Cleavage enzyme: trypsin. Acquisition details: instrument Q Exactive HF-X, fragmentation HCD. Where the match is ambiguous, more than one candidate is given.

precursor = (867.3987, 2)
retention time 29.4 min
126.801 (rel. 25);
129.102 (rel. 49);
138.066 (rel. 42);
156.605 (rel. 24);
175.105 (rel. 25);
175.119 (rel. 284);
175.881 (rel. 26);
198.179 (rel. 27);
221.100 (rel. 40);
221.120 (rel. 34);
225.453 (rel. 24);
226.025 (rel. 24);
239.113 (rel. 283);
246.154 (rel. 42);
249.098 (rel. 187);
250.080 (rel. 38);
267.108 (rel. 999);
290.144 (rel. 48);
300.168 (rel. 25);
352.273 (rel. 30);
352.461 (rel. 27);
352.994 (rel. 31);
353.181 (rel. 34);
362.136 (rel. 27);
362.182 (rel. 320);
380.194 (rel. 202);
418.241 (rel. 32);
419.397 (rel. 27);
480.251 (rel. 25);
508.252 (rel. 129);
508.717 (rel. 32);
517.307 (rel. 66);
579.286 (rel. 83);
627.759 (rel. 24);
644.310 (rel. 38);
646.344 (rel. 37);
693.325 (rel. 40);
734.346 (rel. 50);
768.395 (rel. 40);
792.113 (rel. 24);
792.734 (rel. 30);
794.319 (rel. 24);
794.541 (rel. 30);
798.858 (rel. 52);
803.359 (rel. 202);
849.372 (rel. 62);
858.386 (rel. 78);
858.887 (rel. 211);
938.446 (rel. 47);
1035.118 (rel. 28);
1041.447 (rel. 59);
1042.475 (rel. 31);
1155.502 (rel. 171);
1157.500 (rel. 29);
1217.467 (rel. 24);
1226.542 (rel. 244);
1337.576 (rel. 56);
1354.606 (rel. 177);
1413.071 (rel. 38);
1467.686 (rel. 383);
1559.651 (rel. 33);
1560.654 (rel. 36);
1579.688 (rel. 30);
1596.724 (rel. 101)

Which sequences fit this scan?
HELQANCYEEVKDR
Confidence: 99%
Runners-up: none found

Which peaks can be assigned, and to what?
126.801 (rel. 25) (?);
129.102 (rel. 49) (?);
138.066 (rel. 42) (?);
156.605 (rel. 24) (?);
175.105 (rel. 25) (?);
175.119 (rel. 284) (y1);
175.881 (rel. 26) (?);
198.179 (rel. 27) (?);
221.100 (rel. 40) (?);
221.120 (rel. 34) (?);
225.453 (rel. 24) (?);
226.025 (rel. 24) (?);
239.113 (rel. 283) (a2);
246.154 (rel. 42) (?);
249.098 (rel. 187) (b2-H2O);
250.080 (rel. 38) (?);
267.108 (rel. 999) (b2);
290.144 (rel. 48) (y2);
300.168 (rel. 25) (?);
352.273 (rel. 30) (?);
352.461 (rel. 27) (?);
352.994 (rel. 31) (?);
353.181 (rel. 34) (?);
362.136 (rel. 27) (?);
362.182 (rel. 320) (b3-H2O);
380.194 (rel. 202) (b3);
418.241 (rel. 32) (y3);
419.397 (rel. 27) (?);
480.251 (rel. 25) (a4);
508.252 (rel. 129) (b4);
508.717 (rel. 32) (?);
517.307 (rel. 66) (y4);
579.286 (rel. 83) (b5);
627.759 (rel. 24) (?);
644.310 (rel. 38) (?);
646.344 (rel. 37) (y5);
693.325 (rel. 40) (b6);
734.346 (rel. 50) (y12++);
768.395 (rel. 40) (?);
792.113 (rel. 24) (?);
792.734 (rel. 30) (?);
794.319 (rel. 24) (?);
794.541 (rel. 30) (?);
798.858 (rel. 52) (y13++);
803.359 (rel. 202) (?);
849.372 (rel. 62) (?);
858.386 (rel. 78) (precursor-H2O++);
858.887 (rel. 211) (precursor-NH3++);
938.446 (rel. 47) (y7);
1035.118 (rel. 28) (?);
1041.447 (rel. 59) (y8);
1042.475 (rel. 31) (?);
1155.502 (rel. 171) (y9);
1157.500 (rel. 29) (?);
1217.467 (rel. 24) (b10);
1226.542 (rel. 244) (y10);
1337.576 (rel. 56) (y11-NH3);
1354.606 (rel. 177) (y11);
1413.071 (rel. 38) (?);
1467.686 (rel. 383) (y12);
1559.651 (rel. 33) (b13);
1560.654 (rel. 36) (b13 M+1);
1579.688 (rel. 30) (y13-NH3);
1596.724 (rel. 101) (y13)

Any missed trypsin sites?
The sequence shows 1: after K12.

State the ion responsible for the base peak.
The annotation at m/z 267.108 is b2, which stands for the first 2 residues (HE), charge 1+.